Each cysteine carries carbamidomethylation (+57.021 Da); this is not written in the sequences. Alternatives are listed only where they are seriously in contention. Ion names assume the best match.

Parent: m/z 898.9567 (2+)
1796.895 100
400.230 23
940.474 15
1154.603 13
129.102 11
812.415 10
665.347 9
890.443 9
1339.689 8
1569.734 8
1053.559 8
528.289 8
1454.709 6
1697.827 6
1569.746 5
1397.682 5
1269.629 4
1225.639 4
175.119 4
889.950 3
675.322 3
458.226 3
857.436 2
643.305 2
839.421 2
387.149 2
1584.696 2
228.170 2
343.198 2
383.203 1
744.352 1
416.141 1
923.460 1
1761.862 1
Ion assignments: 175.119 [y1]; 400.230 [y3]; 528.289 [y4]; 665.347 [y5]; 812.415 [y6]; 940.474 [y7]; 1053.559 [y8]; 1154.603 [y9]; 1225.639 [y10]; 1339.689 [y11]; 1454.709 [y12]; 1569.746 [y13]; 1697.827 [y14]; 228.170 [b2]; 343.198 [b3]; 458.226 [b4]; 643.305 [b6]; 744.352 [b7]; 857.436 [b8]; 1269.629 [b11]; 1397.682 [b12]; 383.203 [y3-NH3]; 839.421 [b8-H2O]; 889.950 [precursor-H2O^2]; 890.443 [precursor-NH3^2]; 1796.895 [precursor]; 416.141 [DDNA internal]
First choice: VKDDNATIQFHQPQR
Reliability: secure, 99%
Chemical formula: C77H121N25O25; Precursor error: +1.3 ppm; Explained intensity: 90%; Protein: Bifunctional lysine-specific demethylase and histidyl-hydroxylase (NEMVEDRAFT_v1g230798, A7SRW5); Protein positions: 134-148; Species: Nematostella vectensis; Measured neutral mass: 1795.899 Da; Order not shown by the fragments: P13-Q14

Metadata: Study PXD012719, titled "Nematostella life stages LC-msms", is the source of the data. The sample under study is from Nematostella vectensis. enzyme=trypsin. MS instrument: Q Exactive. Charge deconvolution was applied to those fragments whose charge was readable.